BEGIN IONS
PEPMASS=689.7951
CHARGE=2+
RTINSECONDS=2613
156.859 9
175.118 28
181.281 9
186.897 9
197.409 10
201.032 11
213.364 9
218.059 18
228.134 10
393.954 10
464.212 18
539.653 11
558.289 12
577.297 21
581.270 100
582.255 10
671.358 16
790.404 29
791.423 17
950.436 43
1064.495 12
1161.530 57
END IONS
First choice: GC(cam)PNC(cam)GGVISSDR (prob. 0.99)
Modified residues: carbamidomethylation on C2 and carbamidomethylation on C5
Monoisotopic mass: 1377.5765 Da
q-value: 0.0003
Species: Aquifex aeolicus
Residues the ladder does not order: G1-C2, G6-V8, S10-D12
Peak labels: y1 = 175.118, b2 = 218.059, y4 = 464.212, y5 = 577.297, y11^2 = 581.270, y8 = 790.404, y9 = 950.436, y10 = 1064.495, y11 = 1161.530

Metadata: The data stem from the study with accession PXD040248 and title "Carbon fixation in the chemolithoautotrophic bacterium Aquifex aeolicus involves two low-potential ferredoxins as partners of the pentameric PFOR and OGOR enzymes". Species: Aquifex aeolicus. Sample details: strain: VF5; material: cells; medium: SME mineral medium with thiosulfate under H2/CO2; time: late exponential phase; extract: total protein extract (5% SDS), S-Trap digestion. Proteolysis was carried out with trypsin. Setup: Q Exactive, HCD.